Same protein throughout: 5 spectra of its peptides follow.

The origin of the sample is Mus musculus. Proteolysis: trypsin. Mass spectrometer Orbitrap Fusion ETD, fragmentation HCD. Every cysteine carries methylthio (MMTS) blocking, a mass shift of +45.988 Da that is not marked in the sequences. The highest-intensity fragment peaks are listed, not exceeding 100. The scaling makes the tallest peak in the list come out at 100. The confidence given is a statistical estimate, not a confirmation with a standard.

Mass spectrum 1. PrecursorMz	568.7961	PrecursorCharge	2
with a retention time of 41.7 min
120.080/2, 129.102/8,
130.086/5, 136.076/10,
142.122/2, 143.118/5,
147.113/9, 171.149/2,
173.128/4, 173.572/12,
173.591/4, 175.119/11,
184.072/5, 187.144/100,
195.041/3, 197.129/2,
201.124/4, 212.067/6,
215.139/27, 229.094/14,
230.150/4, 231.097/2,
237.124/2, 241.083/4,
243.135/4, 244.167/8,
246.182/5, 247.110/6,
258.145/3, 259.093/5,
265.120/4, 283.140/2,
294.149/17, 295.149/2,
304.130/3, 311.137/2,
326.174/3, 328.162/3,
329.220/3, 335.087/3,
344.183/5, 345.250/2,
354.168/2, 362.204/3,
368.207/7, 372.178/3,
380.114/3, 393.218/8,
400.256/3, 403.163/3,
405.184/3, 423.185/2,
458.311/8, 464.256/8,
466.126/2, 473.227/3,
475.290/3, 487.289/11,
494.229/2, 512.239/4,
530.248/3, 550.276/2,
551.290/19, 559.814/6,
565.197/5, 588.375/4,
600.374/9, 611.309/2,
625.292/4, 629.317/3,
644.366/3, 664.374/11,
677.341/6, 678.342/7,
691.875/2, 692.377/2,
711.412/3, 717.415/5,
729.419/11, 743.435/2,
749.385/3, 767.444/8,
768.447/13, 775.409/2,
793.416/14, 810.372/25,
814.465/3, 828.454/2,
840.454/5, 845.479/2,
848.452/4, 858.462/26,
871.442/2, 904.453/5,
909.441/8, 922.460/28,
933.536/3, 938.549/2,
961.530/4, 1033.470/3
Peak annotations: {"129.102": "y1-18", "130.086": "y1-17", "147.113": "y1", "187.144": "a2", "197.129": "b2-18", "215.139": "b2", "230.150": "y2-64", "258.145": "internal SAV", "294.149": "y2", "326.174": "b3-18", "329.220": "y3-64", "344.183": "b3", "354.168": "internal LEE-18", "372.178": "internal LEE", "393.218": "y3", "400.256": "y4-64", "405.184": "internal SAVM(+15.99)", "464.256": "y4", "473.227": "b4", "487.289": "y5-64", "551.290": "y5", "600.374": "y6-64", "664.374": "y6", "729.419": "y7-64", "775.409": "y7-18", "793.416": "y7", "858.462": "y8-64", "904.453": "y8-18", "922.460": "y8"}
ID: TLEELSAVM(+15.99)K
Confidence: very high
Not ruled out: none close
Likely interfering peptide: NNVGQCMVVK/2 at m/z 569.26, with b2 229.094, y2 246.182, b3 328.162, y3 345.250, y5 625.292, y7 810.372, y8 909.441

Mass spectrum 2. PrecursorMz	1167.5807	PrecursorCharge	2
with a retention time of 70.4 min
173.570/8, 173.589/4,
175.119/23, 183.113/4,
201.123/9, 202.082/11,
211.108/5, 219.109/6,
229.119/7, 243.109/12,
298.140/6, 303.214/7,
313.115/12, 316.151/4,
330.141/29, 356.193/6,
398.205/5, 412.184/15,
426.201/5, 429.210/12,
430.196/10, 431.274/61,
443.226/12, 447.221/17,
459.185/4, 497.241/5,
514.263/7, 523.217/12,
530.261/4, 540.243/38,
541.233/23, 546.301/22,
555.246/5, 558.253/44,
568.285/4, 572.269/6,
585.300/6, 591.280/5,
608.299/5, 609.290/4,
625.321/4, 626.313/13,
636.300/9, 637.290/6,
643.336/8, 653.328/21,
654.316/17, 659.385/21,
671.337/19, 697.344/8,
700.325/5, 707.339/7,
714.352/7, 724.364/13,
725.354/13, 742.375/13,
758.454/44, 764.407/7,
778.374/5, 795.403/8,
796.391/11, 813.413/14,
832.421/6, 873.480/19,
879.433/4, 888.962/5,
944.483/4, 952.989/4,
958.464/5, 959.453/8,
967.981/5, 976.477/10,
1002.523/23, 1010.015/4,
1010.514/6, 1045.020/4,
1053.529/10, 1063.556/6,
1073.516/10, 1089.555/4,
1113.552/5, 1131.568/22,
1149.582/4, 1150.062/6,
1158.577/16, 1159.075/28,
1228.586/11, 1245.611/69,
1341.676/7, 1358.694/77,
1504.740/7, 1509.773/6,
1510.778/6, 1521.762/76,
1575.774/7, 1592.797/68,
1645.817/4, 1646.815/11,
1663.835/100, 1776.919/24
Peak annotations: {"175.119": "y1", "201.123": "a2", "202.082": "internal SN", "211.108": "b2-18", "229.119": "b2", "243.109": "internal NQ", "298.140": "b3-18", "303.214": "y2", "316.151": "b3", "330.141": "internal SNQ", "356.193": "internal NQI", "412.184": "b4-18", "429.210": "internal VSNQ", "430.196": "b4", "431.274": "y3", "443.226": "internal SNQI", "530.261": "a5", "540.243": "b5-18", "546.301": "y4", "558.253": "b5", "653.328": "b6-18", "654.316": "b6-17", "659.385": "y5", "671.337": "b6", "724.364": "b7-18", "725.354": "b7-17", "742.375": "b7", "758.454": "y6", "795.403": "b8-18", "796.391": "b8-17", "813.413": "b8", "832.421": "y14^2", "873.480": "y7", "888.962": "y15^2", "944.483": "y16-17^2", "952.989": "y16^2", "958.464": "b9-18", "959.453": "b9-17", "976.477": "b9", "1002.523": "y8", "1010.015": "y17^2", "1010.514": "y17^2 13C", "1045.020": "y18-17^2", "1053.529": "y18^2", "1089.555": "b10", "1113.552": "y9-18", "1131.568": "y9", "1158.577": "p-18^2", "1159.075": "p-17^2", "1228.586": "y10-17", "1245.611": "y10", "1341.676": "y11-17", "1358.694": "y11", "1504.740": "y12-17", "1521.762": "y12", "1575.774": "y13-17", "1592.797": "y13", "1645.817": "y14-18", "1646.815": "y14-17", "1663.835": "y14", "1776.919": "y15"}
ID: EVSNQIAAYLNEEDVLDQKR
Confidence: very high
Not ruled out: none close

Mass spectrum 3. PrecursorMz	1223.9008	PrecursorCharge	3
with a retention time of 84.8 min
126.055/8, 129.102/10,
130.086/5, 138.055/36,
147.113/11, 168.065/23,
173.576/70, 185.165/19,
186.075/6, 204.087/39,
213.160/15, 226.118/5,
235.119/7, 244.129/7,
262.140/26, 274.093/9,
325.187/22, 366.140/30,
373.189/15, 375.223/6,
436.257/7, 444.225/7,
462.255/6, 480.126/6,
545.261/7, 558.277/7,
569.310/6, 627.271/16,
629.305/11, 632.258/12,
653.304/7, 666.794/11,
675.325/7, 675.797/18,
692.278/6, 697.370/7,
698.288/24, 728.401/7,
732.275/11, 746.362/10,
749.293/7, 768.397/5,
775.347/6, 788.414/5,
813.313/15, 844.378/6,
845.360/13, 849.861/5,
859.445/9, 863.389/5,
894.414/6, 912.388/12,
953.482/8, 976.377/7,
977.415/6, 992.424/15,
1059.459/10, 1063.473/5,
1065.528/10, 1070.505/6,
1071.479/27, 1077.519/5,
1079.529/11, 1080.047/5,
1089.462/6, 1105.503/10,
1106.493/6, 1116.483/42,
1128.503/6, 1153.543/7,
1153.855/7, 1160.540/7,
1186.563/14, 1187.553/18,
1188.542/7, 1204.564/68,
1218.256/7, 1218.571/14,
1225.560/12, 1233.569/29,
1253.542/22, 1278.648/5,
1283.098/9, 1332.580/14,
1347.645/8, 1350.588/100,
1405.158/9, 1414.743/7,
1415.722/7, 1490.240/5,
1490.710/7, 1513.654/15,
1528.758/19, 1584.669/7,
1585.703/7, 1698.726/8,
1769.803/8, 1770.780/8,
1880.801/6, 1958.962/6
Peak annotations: {"129.102": "y1-18", "130.086": "y1-17", "147.113": "y1", "185.165": "a2", "213.160": "b2", "235.119": "internal PH", "244.129": "y2-18", "262.140": "y2", "325.187": "internal PLN", "373.189": "internal PFQ", "375.223": "y3", "444.225": "internal PFQA", "462.255": "y4", "480.126": "internal CDNT", "569.310": "internal PLNPF", "627.271": "y11^2", "629.305": "internal PFQANA", "653.304": "internal PHGFVD", "666.794": "y12-18^2", "675.797": "y12^2", "692.278": "b6", "697.370": "internal PLNPFQ", "698.288": "y6", "732.275": "b7-17", "749.293": "b7", "813.313": "y7", "844.378": "b8-18", "845.360": "b8-17", "849.861": "y15^2", "912.388": "y8", "977.415": "b9", "1059.459": "y9", "1070.505": "b20-17^2", "1071.479": "y19^2", "1105.503": "b10", "1116.483": "y10", "1128.503": "y20^2", "1160.540": "b21^2", "1186.563": "b11-18", "1187.553": "b11-17", "1204.564": "b11", "1233.569": "y22^2", "1253.542": "y11", "1283.098": "y23^2", "1332.580": "y12-18", "1350.588": "y12", "1513.654": "y13", "1528.758": "b14", "1584.669": "y14", "1698.726": "y15", "1769.803": "y32-18^2", "1880.801": "y17-17"}
ID: LVCDNTGIDKVPLNPFQANAYPHGFVDCSSIDK
Confidence: very high
Not ruled out: none close

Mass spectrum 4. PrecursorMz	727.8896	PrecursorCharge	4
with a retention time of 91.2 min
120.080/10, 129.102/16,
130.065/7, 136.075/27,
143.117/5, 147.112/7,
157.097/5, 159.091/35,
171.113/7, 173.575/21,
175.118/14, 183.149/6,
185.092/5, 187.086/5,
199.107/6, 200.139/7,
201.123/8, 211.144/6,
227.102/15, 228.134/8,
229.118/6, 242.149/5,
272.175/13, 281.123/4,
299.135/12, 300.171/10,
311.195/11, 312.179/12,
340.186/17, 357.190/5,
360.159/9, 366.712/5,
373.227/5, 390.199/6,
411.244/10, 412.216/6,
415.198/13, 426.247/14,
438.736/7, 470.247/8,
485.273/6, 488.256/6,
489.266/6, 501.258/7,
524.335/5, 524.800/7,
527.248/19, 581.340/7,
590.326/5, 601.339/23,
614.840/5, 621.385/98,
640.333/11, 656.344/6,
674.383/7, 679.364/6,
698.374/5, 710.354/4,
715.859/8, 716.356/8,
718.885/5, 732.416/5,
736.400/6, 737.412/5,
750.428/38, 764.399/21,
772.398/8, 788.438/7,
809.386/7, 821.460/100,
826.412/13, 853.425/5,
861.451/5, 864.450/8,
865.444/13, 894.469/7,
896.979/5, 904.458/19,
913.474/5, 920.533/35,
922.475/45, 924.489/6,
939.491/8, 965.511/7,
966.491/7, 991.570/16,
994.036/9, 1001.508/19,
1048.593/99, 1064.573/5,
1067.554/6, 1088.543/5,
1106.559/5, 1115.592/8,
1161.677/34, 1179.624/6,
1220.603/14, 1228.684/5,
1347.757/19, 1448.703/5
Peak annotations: {"136.075": "immonium Y", "143.117": "internal LG-28", "157.097": "internal PS-28", "159.091": "immonium W", "171.113": "internal LG", "175.118": "y1", "183.149": "internal PL-28", "185.092": "internal PS", "199.107": "internal TP", "200.139": "internal NI-28", "201.123": "internal DL-28", "211.144": "internal PL", "227.102": "internal EP", "228.134": "internal NI", "229.118": "internal DL", "242.149": "internal LGA", "272.175": "internal IW-28", "281.123": "internal PSN-18", "299.135": "internal PSN", "300.171": "internal IW", "311.195": "y5^2", "312.179": "y2", "340.186": "internal EPL", "357.190": "internal WLG", "360.159": "internal LMD", "366.712": "y6-18^2", "373.227": "b3", "411.244": "y3", "415.198": "internal DIW", "470.247": "b4-18", "488.256": "b4", "501.258": "b9-18^2", "524.335": "y4", "524.800": "y10^2", "527.248": "internal PSNID", "581.340": "y11^2", "601.339": "b5", "621.385": "y5", "640.333": "internal PSNIDI", "674.383": "y12^2", "715.859": "b13-18^2", "716.356": "b13-18^2 13C", "732.416": "y6-18", "750.428": "y6", "764.399": "b6", "772.398": "b14-18^2", "788.438": "y14^2", "821.460": "y7", "865.444": "b15-18^2", "904.458": "b8-18", "920.533": "y8", "922.475": "b8", "991.570": "y9", "994.036": "y18^2", "1001.508": "b9-18", "1048.593": "y10", "1064.573": "y20-17^2", "1088.543": "b10-18", "1106.559": "b10", "1161.677": "y11", "1220.603": "b11", "1347.757": "y12", "1448.703": "b13"}
ID: KLMDLYGTPSNIDIWLGAVAEPLVHR
Confidence: very high
Not ruled out: none close

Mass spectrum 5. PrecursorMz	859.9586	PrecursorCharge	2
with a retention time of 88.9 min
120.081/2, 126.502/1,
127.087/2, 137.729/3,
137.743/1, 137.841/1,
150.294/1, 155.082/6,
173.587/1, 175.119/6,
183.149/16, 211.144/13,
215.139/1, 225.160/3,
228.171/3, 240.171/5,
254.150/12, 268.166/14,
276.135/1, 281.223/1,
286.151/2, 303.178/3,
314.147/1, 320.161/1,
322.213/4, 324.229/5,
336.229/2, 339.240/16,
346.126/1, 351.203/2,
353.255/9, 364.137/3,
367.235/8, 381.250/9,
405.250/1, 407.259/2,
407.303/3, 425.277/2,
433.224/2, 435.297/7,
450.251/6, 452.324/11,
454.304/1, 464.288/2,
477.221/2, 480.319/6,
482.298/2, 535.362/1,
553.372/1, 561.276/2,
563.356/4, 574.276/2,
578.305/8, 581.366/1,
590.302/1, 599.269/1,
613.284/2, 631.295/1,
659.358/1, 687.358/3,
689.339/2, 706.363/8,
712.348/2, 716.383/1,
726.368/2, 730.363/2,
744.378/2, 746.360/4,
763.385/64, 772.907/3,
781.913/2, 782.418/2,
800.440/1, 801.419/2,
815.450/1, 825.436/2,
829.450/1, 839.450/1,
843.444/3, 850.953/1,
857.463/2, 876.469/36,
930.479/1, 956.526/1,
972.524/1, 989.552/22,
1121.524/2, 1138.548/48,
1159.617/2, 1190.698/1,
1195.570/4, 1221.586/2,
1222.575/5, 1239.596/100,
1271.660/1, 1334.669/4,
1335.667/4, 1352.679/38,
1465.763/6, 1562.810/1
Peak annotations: {"120.081": "immonium F", "127.087": "internal GP-28", "155.082": "internal GP", "175.119": "y1", "183.149": "internal PL-28", "211.144": "internal PL", "215.139": "internal LT", "254.150": "b3", "268.166": "internal GPL", "276.135": "internal QF", "286.151": "y2-17", "303.178": "y2", "314.147": "internal GQQ", "324.229": "internal PLL", "339.240": "a4", "346.126": "internal LTC-18", "364.137": "internal LTC", "367.235": "b4", "381.250": "internal GPLL", "425.277": "internal PLLT", "433.224": "y3-17", "450.251": "y3", "452.324": "a5", "477.221": "internal LLTC", "480.319": "b5", "553.372": "a6", "561.276": "y4-17", "563.356": "b6-18", "574.276": "internal PLLTC", "578.305": "y4", "581.366": "b6", "687.358": "internal PLLTCL", "689.339": "y5-17", "706.363": "y5", "712.348": "b7-18", "730.363": "b7", "746.360": "y6-17", "763.385": "y6", "772.907": "y13-18^2", "781.913": "y13^2", "782.418": "y13^2 13C", "801.419": "y14-18^2", "815.450": "a8", "825.436": "b8-18", "843.444": "b8", "850.953": "p-18^2", "876.469": "y7", "956.526": "b9", "972.524": "y8-17", "989.552": "y8", "1121.524": "y9-17", "1138.548": "y9", "1221.586": "y10-18", "1222.575": "y10-17", "1239.596": "y10", "1334.669": "y11-18", "1335.667": "y11-18 13C", "1352.679": "y11", "1465.763": "y12", "1562.810": "y13"}
ID: VGPLLTCLLGQQFQR
Confidence: very high
Not ruled out: none close

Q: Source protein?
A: Lactoperoxidase (Lpo, Q5SW46).

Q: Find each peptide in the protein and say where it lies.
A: EVSNQIAAYLNEEDVLDQKR (192-211), TLEELSAVMK (578-587), KLMDLYGTPSNIDIWLGAVAEPLVHR (594-619), VGPLLTCLLGQQFQR (622-636), LVCDNTGIDKVPLNPFQANAYPHGFVDCSSIDK (667-699).

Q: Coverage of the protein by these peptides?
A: They account for 104 of the protein's 710 residues (15%).